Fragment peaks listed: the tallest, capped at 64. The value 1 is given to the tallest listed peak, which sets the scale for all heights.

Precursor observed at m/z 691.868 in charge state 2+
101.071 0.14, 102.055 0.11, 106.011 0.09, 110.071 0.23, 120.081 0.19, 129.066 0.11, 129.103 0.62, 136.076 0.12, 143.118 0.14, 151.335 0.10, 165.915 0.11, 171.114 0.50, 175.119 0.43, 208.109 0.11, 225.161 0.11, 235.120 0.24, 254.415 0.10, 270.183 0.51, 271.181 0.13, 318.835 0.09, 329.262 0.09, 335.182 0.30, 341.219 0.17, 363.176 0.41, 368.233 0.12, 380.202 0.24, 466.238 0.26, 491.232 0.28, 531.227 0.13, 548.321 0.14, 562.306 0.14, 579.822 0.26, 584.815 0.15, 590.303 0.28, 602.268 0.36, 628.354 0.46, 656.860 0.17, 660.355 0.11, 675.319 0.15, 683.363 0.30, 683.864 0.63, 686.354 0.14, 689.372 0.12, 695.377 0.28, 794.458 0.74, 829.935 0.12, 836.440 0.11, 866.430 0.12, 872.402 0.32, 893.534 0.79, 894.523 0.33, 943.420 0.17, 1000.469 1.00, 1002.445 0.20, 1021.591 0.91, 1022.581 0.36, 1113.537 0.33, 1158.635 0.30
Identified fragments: 143.118 [a2], 171.114 [b2], 175.119 [y1], 270.183 [b3], 341.219 [internal-AVLG], 531.227 [y5], 602.268 [y6], 683.363 [parent-17(2+)], 872.402 [y9], 1000.469 [y11], 1113.537 [y12]
Proposed peptide: VAVLGAGNVAMD[Dehydrated]GAR, 85%
Share of listed intensity explained: 27%
Protein match: Ferredoxin-NADP+ reductase (DEACI_2509, A0A8S0VXP4)
Location: 283-297
Precursor neutral mass: 1381.721 Da
Residues whose order the peaks leave open: V1-A2, G5-A6, G7-V9, M11-A14

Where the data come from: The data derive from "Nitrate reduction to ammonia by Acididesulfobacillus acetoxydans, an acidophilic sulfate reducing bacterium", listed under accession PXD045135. The sample originates from Acididesulfobacillus acetoxydans. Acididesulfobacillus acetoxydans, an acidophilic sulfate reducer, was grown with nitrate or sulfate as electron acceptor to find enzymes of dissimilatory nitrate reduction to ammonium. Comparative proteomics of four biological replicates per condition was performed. The peptides result from digestion with trypsin. Acquisition details: instrument Orbitrap Exploris 480, fragmentation HCD.